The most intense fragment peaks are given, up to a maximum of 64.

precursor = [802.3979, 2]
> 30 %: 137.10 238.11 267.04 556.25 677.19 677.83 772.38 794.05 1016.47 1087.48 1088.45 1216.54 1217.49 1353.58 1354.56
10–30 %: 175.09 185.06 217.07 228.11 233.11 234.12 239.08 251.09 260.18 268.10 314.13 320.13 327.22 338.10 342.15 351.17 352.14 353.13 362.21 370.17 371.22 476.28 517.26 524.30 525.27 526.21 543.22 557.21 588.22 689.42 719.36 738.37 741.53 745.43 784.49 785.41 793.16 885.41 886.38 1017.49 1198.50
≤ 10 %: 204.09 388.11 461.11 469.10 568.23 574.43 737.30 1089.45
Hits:
* NK(+8.01)HEAMITDLEER(+10.01) (prob. 0.99)
Modified residues: a heavy SILAC label on K2 and a heavy SILAC label on R13; Chemical formula: C53[13C]12H108N14[15N]6O24S; Precursor error: +1.4 ppm; Measured neutral mass: 1602.781 Da; Residues the ladder does not order: T8-D9, L10-E11
Peak labels:
m/z 185.06: y1
m/z 233.11: b2-H2O
m/z 234.12: b2-NH3
m/z 251.09: b2
m/z 314.13: y2
m/z 370.17: b3-H2O
m/z 388.11: b3
m/z 517.26: b4
m/z 556.25: y4
m/z 557.21: y4 iso1
m/z 588.22: b5
m/z 677.19: y11(2+)
m/z 719.36: b6
m/z 745.43: y12(2+)
m/z 772.38: y6
m/z 885.41: y7
m/z 886.38: y7 iso1
m/z 1016.47: y8
m/z 1017.49: y8 iso1
m/z 1087.48: y9
m/z 1088.45: y9 iso1
m/z 1198.50: y10-H2O
m/z 1216.54: y10
m/z 1217.49: y10 iso1
m/z 1353.58: y11
m/z 1354.56: y11 iso1

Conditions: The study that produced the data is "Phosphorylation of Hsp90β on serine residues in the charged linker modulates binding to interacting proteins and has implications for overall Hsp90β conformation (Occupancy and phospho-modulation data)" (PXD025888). Origin (species): Homo sapiens. Instrument | Orbitrap Fusion. Fragment m/z values are accurate only to about 0.5.